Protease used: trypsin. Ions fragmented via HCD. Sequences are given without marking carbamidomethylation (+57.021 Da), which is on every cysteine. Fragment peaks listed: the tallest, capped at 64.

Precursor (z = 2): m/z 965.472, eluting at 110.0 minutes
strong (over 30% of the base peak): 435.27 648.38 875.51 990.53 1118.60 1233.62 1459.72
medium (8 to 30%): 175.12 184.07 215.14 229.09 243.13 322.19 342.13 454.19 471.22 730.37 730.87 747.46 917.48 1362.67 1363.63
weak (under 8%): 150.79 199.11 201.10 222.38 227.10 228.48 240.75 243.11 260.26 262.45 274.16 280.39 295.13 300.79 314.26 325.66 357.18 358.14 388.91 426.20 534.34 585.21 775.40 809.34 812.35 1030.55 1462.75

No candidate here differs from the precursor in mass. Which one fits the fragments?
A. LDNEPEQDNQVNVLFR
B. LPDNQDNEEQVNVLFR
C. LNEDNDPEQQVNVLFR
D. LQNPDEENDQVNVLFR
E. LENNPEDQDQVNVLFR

E - LENNPEDQDQVNVLFR.

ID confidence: firm, 99%
What each peak is:
  175.12 y1
  199.11 internal PE-CO
  201.10 internal NN-CO
  215.14 a2
  227.10 internal PE
  229.09 internal NN
  243.13 b2
  322.19 y2
  342.13 internal PED
  357.18 b3
  358.14 internal ENN
  435.27 y3
  454.19 b4-NH3
  471.22 b4
  534.34 y4
  585.21 internal PEDQD
  648.38 y5
  730.37 y12 2+
  747.46 y6
  812.35 b7
  875.51 y7
  990.53 y8
  1118.60 y9
  1233.62 y10
  1362.67 y11
  1459.72 y12